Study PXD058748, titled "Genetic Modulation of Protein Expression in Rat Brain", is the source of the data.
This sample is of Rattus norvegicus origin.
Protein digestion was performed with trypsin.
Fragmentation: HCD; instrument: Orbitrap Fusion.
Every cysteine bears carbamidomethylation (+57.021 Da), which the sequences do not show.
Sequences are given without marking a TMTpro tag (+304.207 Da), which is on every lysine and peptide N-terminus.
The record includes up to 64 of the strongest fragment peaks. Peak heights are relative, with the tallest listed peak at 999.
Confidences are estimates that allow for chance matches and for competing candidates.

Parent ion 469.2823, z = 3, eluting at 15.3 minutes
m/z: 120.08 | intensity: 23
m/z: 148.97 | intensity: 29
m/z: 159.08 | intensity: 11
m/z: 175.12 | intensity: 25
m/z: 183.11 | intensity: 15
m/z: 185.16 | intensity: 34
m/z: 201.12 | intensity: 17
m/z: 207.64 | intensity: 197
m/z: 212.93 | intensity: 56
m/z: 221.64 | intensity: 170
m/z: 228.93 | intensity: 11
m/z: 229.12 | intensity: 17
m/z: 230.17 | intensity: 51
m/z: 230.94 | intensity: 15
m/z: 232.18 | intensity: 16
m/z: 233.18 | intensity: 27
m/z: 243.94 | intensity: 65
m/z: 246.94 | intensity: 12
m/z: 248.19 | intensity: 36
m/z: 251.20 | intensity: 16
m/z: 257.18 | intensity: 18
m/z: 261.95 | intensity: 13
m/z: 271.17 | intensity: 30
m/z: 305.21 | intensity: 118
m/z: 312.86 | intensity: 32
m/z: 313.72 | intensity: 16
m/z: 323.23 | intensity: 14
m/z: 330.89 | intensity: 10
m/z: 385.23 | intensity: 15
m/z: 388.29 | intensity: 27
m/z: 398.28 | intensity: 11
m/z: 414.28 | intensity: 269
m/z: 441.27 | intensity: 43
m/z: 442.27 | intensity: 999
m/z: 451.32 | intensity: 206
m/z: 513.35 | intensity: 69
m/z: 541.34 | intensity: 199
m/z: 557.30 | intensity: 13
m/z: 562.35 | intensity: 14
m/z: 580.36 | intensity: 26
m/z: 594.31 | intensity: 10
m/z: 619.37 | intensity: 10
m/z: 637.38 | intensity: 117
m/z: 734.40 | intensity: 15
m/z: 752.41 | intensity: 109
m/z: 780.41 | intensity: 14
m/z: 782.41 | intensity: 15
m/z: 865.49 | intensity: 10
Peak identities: 451.32 (y1 +K), 637.38 (y3 +AD), 752.41 (y4 +D), 865.49 (y5 +I), 541.34 (b2 +VH), 271.17 (b2++), 385.23 (b4++ +ID), 619.37 (y3-H2O), 734.40 (y4-H2O), 513.35 (a2), 305.21 (cleaved tag)
Top hit: VHIDADK
Match confidence: fair, 75%
Next best: HVIDADK (speculative, 15%)